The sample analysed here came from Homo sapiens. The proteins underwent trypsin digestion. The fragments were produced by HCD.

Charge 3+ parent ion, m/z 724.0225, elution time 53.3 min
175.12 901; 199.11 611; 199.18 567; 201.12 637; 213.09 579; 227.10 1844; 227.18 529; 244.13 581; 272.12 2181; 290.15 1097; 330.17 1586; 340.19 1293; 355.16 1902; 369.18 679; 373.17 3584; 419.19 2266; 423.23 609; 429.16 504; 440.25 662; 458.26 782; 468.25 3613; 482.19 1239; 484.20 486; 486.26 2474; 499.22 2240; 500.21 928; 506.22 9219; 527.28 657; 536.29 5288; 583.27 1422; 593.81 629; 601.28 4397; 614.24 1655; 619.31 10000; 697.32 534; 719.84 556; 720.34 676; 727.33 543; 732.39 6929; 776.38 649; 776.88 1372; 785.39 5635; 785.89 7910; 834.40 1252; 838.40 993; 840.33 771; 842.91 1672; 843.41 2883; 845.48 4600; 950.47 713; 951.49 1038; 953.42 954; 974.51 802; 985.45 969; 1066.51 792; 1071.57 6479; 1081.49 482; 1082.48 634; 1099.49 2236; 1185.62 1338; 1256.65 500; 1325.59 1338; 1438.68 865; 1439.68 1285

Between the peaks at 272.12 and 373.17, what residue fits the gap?
Gap of 101.05 observed, consistent with residue mass 101.05 for threonine (T).

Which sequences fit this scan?
GDVTLDPDTANPELILSEDR
ID confidence: 0.99
Could also be: nothing close

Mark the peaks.
  175.12 y1
  290.15 y2
  419.19 y3
  506.22 y4
  619.31 y5
  732.39 y6
  845.48 y7
  974.51 y8
  1071.57 y9
  536.29 y9^2+
  1185.62 y10
  1256.65 y11
  785.39 y14^2+
  842.91 y15^2+
  272.12 b3
  373.17 b4
  486.26 b5
  601.28 b6
  985.45 b10
  1099.49 b11
  1325.59 b13
  1438.68 b14
  527.28 y9-H2O^2+
  776.38 y14-H2O^2+
  776.88 y14-NH3^2+
  834.40 y15-NH3^2+
  355.16 b4-H2O
  468.25 b5-H2O
  583.27 b6-H2O
  1081.49 b11-H2O
  244.13 a3
  458.26 a5
  199.11 PE-CO internal
  199.18 LI-CO internal
  201.12 VT internal
  213.09 DP internal
  227.10 PE internal
  227.18 LI internal
  330.17 TLD internal
  340.19 PEL internal
  429.16 DPDT internal
  499.22 PDTAN internal
  785.89 y14^2+ isotope
  843.41 y15^2+ isotope
  1439.68 b14 isotope